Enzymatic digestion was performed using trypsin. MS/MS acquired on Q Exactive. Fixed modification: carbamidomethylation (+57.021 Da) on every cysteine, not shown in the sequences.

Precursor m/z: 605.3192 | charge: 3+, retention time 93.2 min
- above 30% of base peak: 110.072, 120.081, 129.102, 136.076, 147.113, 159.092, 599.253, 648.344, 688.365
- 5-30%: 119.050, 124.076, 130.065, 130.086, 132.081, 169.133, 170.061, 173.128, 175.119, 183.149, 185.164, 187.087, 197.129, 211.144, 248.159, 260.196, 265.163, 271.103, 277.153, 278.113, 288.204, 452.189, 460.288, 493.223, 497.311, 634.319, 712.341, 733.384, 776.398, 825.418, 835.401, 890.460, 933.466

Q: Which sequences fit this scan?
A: HEANFLLVNQGMATLR
Confidence: 99%
Other candidates: none in contention

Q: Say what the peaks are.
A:
110.07  imm. H
120.08  imm. F
175.12  y1
288.20  y2
452.19  b4
460.29  y4
599.25  b5
648.34  y6
712.34  b6
776.40  y7
825.42  b7
890.46  y8

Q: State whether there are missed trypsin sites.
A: Zero.

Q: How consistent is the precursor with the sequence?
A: +2.9 ppm, based on a calculated m/z of 605.3174.

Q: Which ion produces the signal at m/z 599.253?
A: What appears at m/z 599.253 is b5, namely the first 5 residues (HEANF), charge 1+.